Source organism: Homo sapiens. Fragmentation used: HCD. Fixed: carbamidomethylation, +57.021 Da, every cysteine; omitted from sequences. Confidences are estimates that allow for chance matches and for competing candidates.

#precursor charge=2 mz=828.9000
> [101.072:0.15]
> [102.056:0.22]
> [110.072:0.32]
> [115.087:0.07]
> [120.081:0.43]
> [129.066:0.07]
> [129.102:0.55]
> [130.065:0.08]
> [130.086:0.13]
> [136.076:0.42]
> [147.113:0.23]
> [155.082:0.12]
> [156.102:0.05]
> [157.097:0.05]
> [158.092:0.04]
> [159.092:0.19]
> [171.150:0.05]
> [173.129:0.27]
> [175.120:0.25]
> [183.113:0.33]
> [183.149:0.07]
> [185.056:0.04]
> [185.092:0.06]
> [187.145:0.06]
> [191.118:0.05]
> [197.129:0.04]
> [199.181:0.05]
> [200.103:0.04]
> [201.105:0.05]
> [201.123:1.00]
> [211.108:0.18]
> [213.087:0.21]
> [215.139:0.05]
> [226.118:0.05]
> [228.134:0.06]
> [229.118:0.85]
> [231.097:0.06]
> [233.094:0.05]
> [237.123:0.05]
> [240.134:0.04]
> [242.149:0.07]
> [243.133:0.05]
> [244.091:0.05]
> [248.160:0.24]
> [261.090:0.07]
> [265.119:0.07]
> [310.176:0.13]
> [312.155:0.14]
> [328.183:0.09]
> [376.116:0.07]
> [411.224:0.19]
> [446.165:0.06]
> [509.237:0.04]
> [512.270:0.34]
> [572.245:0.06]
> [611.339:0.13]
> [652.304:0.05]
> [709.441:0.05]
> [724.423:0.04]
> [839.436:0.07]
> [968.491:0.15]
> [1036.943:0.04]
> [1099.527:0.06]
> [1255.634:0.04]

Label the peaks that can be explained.
y1 +K: 147.11
y2 +T: 248.16
y3 +Y: 411.22
y4 +T: 512.27
y5 +V: 611.34
y6 +L: 724.42
y7 +D: 839.44
y8 +E: 968.49
y9 +M: 1099.53
b2 +EV: 229.12
b3 +V: 328.18
y1-H2O: 129.10
y1-NH3: 130.09
b2-H2O: 211.11
b3-H2O: 310.18
a1: 102.06
a2: 201.12
int ET-H2O: 213.09
int ET: 231.10
int TM: 233.09
int TY-CO: 237.12
int ME: 261.09
int TY: 265.12
int MED: 376.12
imm(Y): 136.08

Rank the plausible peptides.
1. EVVETMEDLVTYTK (very likely, 90%)